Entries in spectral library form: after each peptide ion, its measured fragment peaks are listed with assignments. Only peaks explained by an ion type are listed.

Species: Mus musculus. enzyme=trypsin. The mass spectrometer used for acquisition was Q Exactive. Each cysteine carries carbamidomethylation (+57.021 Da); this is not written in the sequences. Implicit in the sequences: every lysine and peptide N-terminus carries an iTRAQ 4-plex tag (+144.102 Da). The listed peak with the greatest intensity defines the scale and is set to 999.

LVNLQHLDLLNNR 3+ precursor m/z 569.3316
[110.071 999] "Imm-H",
[145.108 298] "whole tag",
[158.093 115] "y1-NH3",
[175.119 474] "y1",
[258.193 184] "b1",
[272.136 90] "y2-NH3",
[357.262 181] "b2",
[386.179 121] "y3-NH3",
[403.205 119] "y3",
[425.257 175] "b6^2",
[471.305 944] "b3",
[492.294 103] "LQHL internal",
[497.776 114] "y8^2",
[516.290 216] "y4",
[539.313 265] "b8^2",
[556.395 205] "a4",
[584.390 572] "b4",
[629.374 769] "y5",
[712.449 551] "b5",
[727.375 85] "y6-NH3",
[744.401 937] "y6",
[857.485 633] "y7"
Confidence in the match: 99%

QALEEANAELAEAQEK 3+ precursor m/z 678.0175
[101.071 110] "Imm-Q",
[102.055 150] "Imm-E",
[145.108 326] "whole tag",
[158.092 165] "AN-CO internal",
[173.092 101] "EA-CO internal",
[183.076 103] "EA-H2O internal",
[186.087 240] "AN internal",
[201.087 284] "EA internal",
[273.168 175] "b1",
[291.215 999] "y1",
[344.204 230] "b2",
[402.246 189] "y2-H2O",
[420.257 462] "y2",
[429.294 111] "a3",
[457.289 542] "b3",
[530.306 123] "y3-H2O",
[531.289 387] "y8^2",
[548.317 208] "y3",
[586.332 628] "b4",
[619.353 637] "y4",
[715.374 923] "b5",
[730.383 142] "y5-H2O",
[748.396 406] "y5",
[786.410 642] "b6",
[819.433 557] "y6",
[900.454 594] "b7",
[932.517 194] "y7",
[971.492 288] "b8",
[1072.532 122] "a9",
[1100.534 418] "b9"
Confidence in the match: 99%

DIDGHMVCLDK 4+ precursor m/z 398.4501
[104.053 138] "Imm-M",
[110.071 440] "Imm-H",
[133.043 129] "Imm-C(cam)",
[145.108 131] "whole tag",
[167.093 28] "GH-CO internal",
[195.088 32] "GH internal",
[260.136 93] "b1",
[291.215 999] "y1",
[341.668 999] "b5^2",
[345.226 27] "a2",
[373.220 42] "b2",
[388.232 62] "y2-H2O",
[406.242 315] "y2",
[407.188 207] "b6^2",
[456.722 44] "b7^2",
[488.248 191] "b3",
[519.327 40] "y3",
[545.270 492] "b4",
[654.334 248] "a5",
[682.329 357] "b5",
[813.370 27] "b6"
Confidence in the match: 99%

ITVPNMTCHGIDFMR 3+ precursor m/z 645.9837
[104.053 189] "Imm-M",
[110.071 431] "Imm-H",
[120.081 193] "Imm-F",
[133.043 145] "Imm-C(cam)",
[145.109 206] "whole tag",
[158.092 65] "y1-NH3",
[175.119 338] "y1",
[195.088 68] "HG internal",
[197.128 55] "VP internal",
[212.103 364] "PN internal",
[230.198 70] "a1",
[258.193 131] "b1",
[263.103 50] "DF internal",
[286.139 75] "GID internal",
[289.133 89] "y2-NH3",
[298.097 89] "CH internal",
[306.159 67] "y2",
[341.230 136] "b2-H2O",
[343.143 114] "PNM internal",
[355.117 46] "CHG internal",
[359.241 292] "b2",
[423.198 72] "HGID internal",
[430.314 145] "a3",
[436.200 48] "y3-NH3",
[438.213 232] "y7^2",
[440.299 219] "b3-H2O",
[444.192 53] "PNMT internal",
[453.227 674] "y3",
[458.309 872] "b3",
[518.229 44] "y8^2",
[568.254 191] "y4",
[634.272 50] "y10^2",
[669.406 411] "b5",
[681.339 174] "y5",
[691.294 56] "y11^2",
[721.334 56] "y6-NH3",
[731.309 60] "y12-NH3^2",
[738.360 999] "y6",
[739.820 196] "y12^2",
[742.360 51] "b12^2",
[800.445 81] "b6",
[875.419 558] "y7",
[1018.423 67] "y8-NH3",
[1035.449 348] "y8",
[1136.496 260] "y9",
[1267.539 83] "y10",
[1381.575 51] "y11",
[1478.633 120] "y12"
Confidence in the match: 99%

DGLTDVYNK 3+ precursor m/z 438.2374
[136.076 827] "Imm-Y",
[145.108 130] "whole tag",
[199.072 16] "TD-H2O internal",
[217.082 18] "TD internal",
[260.136 130] "b1",
[291.215 674] "y1",
[317.158 137] "b2",
[388.231 233] "y2-NH3",
[402.247 291] "a3",
[405.258 578] "y2",
[430.242 298] "b3",
[513.279 215] "b4-H2O",
[531.290 76] "b4",
[551.295 42] "y3-NH3",
[568.322 288] "y3",
[628.307 122] "b5-H2O",
[646.317 999] "b5",
[667.392 14] "y4",
[717.392 24] "a6",
[745.387 40] "b6"
Confidence in the match: 99%

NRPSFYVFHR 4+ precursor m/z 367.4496
[110.071 330] "Imm-H",
[112.087 49] "Imm-R-NH3",
[120.081 809] "Imm-F",
[136.076 999] "Imm-Y",
[145.108 97] "whole tag",
[156.593 74] "y2^2",
[157.108 42] "y1-H2O",
[158.092 115] "y1-NH3",
[175.119 610] "y1",
[208.131 47] "b2^2",
[257.139 50] "FH-CO internal",
[259.152 36] "b1",
[285.134 157] "FH internal",
[291.167 88] "b4-H2O^2",
[294.167 49] "y2-H2O",
[295.151 108] "y2-NH3",
[300.172 238] "b4^2",
[312.178 278] "y2",
[373.707 138] "b5^2",
[398.227 121] "b2-NH3",
[415.253 85] "b2",
[455.238 51] "b6^2",
[459.246 271] "y3",
[558.315 48] "y4",
[571.343 51] "a4",
[581.327 71] "b4-H2O",
[582.312 70] "b4-NH3",
[599.338 86] "b4",
[718.412 342] "a5",
[746.407 151] "b5"
Confidence in the match: 99%